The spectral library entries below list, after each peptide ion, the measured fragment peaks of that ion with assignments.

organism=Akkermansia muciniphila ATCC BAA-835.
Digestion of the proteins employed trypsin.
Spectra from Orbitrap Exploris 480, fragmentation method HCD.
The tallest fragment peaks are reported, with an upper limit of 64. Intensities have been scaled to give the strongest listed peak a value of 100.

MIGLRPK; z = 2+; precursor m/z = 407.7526
102.055 2
104.053 18 imm M
120.081 3
129.066 2
129.102 7 y1-H2O
130.086 5 y1-NH3
143.118 2
147.113 19 y1
157.097 5
172.115 16
175.120 3
199.180 3
205.100 4
212.103 1
217.137 61 a2
227.175 1
233.165 11
240.098 3
244.167 2 y2
245.132 5 b2
260.196 6
261.160 4
288.204 2
302.154 2 b3
311.135 2
327.214 7 internal GLR
342.232 5 y6^2
375.238 1
387.272 6
390.236 1
393.763 2
400.267 2 y3
430.767 1
432.258 2
440.297 1 internal IGLR
442.277 9
444.289 1
467.271 1
486.340 4
494.810 6
513.348 3 y4
552.361 1
553.346 4 y5-NH3
555.363 1
557.376 8
560.346 4
560.833 1
570.372 100 y5
588.384 6
666.434 1 y6-NH3
673.435 4
683.456 26 y6
693.445 2
786.523 2
Confidence in the match: 99%

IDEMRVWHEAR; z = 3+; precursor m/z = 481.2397
104.053 1 imm M
110.071 5 imm H
115.087 2
120.081 3
129.102 10
130.086 1
136.076 4
147.113 3
159.092 3 imm W
173.128 2
175.119 8 y1
183.113 2
201.123 5 a2
217.082 1 internal DE-CO
229.117 4 b2
245.077 2 internal DE
246.156 12 y2
256.633 2 y4^2
369.193 2
372.226 2
375.198 5 y3
382.225 3
385.257 1
399.203 2 y6^2
405.203 2 y9^3
415.748 1
453.301 4
472.752 1
474.280 1
475.253 2
475.577 2
477.253 2 y7^2
499.791 6
507.277 1
512.259 7 y4
513.351 2
520.265 2
534.260 1 b8^2
542.777 17 y8^2
598.290 4 y9-H2O^2
598.789 5 y9-H2O^2 M+1
607.298 33 y9^2
615.351 5
621.311 1
634.798 2
645.293 1
655.814 4 y10-H2O^2
656.300 8 y10-NH3^2
663.854 2
664.812 100 y10^2
672.370 13
676.412 2
677.853 2
698.336 3 y5
712.435 1
744.372 2 b6
756.422 3
797.409 3 y6
817.370 2
839.393 1
968.446 2
1039.477 1
1083.462 5
1154.500 2
Confidence in the match: 99%

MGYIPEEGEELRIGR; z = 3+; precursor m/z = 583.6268
102.055 1 imm E
104.053 5 imm M
110.071 1
120.081 4
129.102 9
136.076 19 imm Y
175.119 1 y1
189.069 4 b2
199.108 1 internal PE-CO
200.140 1
201.123 2
227.103 2 internal PE
249.160 3
307.111 1
324.137 2 a3
352.132 20 b3
428.889 7
437.222 4
465.267 4 y8^2
529.784 6 y9^2
594.302 3 y10^2
614.411 1 y5
623.333 1
625.338 1
633.824 1 y11-H2O^2
634.318 5 y11-NH3^2
642.830 100 y11^2
699.372 10 y12^2
737.045 1
780.903 4 y13^2
781.396 5
809.416 15 y14^2
830.418 1
912.487 1 y8-NH3
934.489 1
1041.527 1 y9-NH3
Confidence in the match: 99%